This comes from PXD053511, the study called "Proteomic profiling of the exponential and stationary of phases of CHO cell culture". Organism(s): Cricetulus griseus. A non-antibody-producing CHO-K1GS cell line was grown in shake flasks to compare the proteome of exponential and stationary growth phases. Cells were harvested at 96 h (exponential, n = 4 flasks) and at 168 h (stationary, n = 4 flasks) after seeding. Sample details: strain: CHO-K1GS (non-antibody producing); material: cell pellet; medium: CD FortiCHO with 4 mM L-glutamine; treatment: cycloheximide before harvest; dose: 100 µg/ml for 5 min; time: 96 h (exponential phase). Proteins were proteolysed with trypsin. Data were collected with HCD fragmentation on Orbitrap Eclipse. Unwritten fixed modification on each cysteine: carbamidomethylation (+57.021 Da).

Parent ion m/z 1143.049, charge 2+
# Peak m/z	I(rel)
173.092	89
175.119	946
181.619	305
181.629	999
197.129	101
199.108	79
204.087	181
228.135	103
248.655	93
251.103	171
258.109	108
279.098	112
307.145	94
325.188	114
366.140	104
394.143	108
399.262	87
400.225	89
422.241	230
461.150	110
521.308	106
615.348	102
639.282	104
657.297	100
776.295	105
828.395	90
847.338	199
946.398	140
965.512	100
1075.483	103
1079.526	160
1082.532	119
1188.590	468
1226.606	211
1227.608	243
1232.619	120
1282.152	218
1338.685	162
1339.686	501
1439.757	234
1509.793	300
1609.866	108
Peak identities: 422.24 (y3), 521.31 (y4), 1079.53 (y9), 1226.61 (y10), 1339.69 (y11), 1509.79 (y13), 776.30 (b7), 847.34 (b8), 946.40 (b9), 461.15 (internal-SDEE), 1227.61 (y10 13C)
Assignment: TDSDEEVAVLFDSVQEVFQK
Confidence in the match: fairly high
Other candidates: none close
Chemical formula: C100H153N23O38 | Theoretical neutral mass: 2284.0747 Da | Observed mass: 2284.083 Da